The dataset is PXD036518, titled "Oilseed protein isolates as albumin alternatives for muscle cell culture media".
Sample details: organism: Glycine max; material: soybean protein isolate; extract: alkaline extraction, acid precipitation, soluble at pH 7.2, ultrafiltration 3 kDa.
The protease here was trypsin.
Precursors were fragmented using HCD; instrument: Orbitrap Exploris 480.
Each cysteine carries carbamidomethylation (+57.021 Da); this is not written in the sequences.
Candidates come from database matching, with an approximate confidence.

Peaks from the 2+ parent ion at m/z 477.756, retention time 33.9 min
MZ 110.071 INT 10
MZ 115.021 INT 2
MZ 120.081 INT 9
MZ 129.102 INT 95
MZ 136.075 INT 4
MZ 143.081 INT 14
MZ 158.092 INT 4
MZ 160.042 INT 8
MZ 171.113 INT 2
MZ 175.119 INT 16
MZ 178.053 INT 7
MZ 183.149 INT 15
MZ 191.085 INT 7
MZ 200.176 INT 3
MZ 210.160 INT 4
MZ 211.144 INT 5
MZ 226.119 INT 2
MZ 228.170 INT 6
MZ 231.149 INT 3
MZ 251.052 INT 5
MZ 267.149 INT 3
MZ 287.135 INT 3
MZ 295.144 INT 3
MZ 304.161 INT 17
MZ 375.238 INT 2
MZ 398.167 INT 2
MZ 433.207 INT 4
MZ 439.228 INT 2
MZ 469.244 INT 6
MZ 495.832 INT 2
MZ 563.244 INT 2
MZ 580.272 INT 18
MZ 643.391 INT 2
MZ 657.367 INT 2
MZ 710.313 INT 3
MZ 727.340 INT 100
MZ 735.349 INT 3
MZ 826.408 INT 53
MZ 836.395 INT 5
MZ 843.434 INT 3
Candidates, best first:
1) KVFFEER (99%)
Formula: C45H67N11O12 | Calculated monoisotopic mass: 953.4971 Da | Explained intensity: 57% | Bond coverage: 6 of 6 | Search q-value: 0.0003 | Neutral mass: 953.497 Da | Residues whose order the peaks leave open: none
Ion assignments:
MZ 110.071 INT 10 (?)
MZ 115.021 INT 2 (?)
MZ 120.081 INT 9 (imm F)
MZ 129.102 INT 95 (?)
MZ 136.075 INT 4 (?)
MZ 143.081 INT 14 (?)
MZ 158.092 INT 4 (y1-NH3)
MZ 160.042 INT 8 (?)
MZ 171.113 INT 2 (?)
MZ 175.119 INT 16 (y1)
MZ 178.053 INT 7 (?)
MZ 183.149 INT 15 (?)
MZ 191.085 INT 7 (?)
MZ 200.176 INT 3 (a2)
MZ 210.160 INT 4 (b2-H2O)
MZ 211.144 INT 5 (b2-NH3)
MZ 226.119 INT 2 (?)
MZ 228.170 INT 6 (b2)
MZ 231.149 INT 3 (?)
MZ 251.052 INT 5 (?)
MZ 267.149 INT 3 (int. FF-CO)
MZ 287.135 INT 3 (y2-NH3)
MZ 295.144 INT 3 (int. FF)
MZ 304.161 INT 17 (y2)
MZ 375.238 INT 2 (b3)
MZ 398.167 INT 2 (?)
MZ 433.207 INT 4 (y3)
MZ 439.228 INT 2 (?)
MZ 469.244 INT 6 (parent-NH3²⁺)
MZ 495.832 INT 2 (?)
MZ 563.244 INT 2 (y4-NH3)
MZ 580.272 INT 18 (y4)
MZ 643.391 INT 2 (?)
MZ 657.367 INT 2 (?)
MZ 710.313 INT 3 (y5-NH3)
MZ 727.340 INT 100 (y5)
MZ 735.349 INT 3 (?)
MZ 826.408 INT 53 (y6)
MZ 836.395 INT 5 (?)
MZ 843.434 INT 3 (?)